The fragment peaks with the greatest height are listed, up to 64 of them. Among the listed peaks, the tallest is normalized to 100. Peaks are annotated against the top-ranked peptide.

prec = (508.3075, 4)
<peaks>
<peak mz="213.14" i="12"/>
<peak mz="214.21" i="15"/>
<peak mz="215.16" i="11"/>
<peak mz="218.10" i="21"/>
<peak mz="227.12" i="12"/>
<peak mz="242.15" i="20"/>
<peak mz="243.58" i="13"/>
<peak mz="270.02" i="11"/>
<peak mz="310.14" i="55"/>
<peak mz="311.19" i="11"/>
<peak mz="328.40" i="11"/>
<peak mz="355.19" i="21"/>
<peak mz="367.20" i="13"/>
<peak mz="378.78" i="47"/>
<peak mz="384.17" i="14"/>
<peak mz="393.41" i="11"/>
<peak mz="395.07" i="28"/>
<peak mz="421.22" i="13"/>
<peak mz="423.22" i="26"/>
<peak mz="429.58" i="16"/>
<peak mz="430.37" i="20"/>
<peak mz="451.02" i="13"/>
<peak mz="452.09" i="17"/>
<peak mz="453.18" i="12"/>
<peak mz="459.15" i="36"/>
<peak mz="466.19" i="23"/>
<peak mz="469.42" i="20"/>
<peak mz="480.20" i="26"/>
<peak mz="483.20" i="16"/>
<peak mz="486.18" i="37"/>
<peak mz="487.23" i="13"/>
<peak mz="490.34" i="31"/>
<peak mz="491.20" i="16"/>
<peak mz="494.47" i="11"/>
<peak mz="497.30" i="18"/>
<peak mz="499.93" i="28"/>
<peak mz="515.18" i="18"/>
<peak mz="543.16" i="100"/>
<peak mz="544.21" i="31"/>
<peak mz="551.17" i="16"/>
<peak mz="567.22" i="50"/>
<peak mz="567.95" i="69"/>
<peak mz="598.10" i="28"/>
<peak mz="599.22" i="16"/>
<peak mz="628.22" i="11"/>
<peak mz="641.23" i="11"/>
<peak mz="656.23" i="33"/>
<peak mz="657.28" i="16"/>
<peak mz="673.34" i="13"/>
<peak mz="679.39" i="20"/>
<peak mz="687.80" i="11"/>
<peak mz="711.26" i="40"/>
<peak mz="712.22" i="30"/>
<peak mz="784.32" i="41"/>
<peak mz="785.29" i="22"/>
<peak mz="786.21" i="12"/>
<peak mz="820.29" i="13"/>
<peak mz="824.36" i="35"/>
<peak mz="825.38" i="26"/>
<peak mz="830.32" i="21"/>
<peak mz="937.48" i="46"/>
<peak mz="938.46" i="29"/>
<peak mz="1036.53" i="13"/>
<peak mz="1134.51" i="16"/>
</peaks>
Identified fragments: 543.16 = b5 | 567.22 = y10^2+ | 378.78 = y10^3+ | 937.48 = y8 | 784.32 = b7 | 711.26 = y6 | 459.15 = y12^3+ | 824.36 = y7 | 656.23 = b6 | 544.21 = b5 13C | 938.46 = y8 13C | 598.10 = y5 | 785.29 = b7 13C | 355.19 = y3 | 218.10 = y2 | 242.15 = y4^2+ | 515.18 = a5 | 483.20 = y4 | 657.28 = b6 13C | 1036.53 = y9 | 687.80 = y12^2+
Best match: KVSDILQLPVLLLDQHAK
Probability correct: 50%
Lower-ranked matches: KVSDLLQLPVLLLDQHAK (50%)
The I/L forms fit the peaks equally well.

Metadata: In terms of species, the sample is from Bacillus subtilis subsp. subtilis NCIB 3610 = ATCC 6051 = DSM 10. Sample details: strain: NCIB 3610; material: pellicle biofilm cells; time: 28 h. Protein cleavage by trypsin. Fragmentation was carried out by HCD. Fragment masses are of low resolution, good to about 0.5 m/z.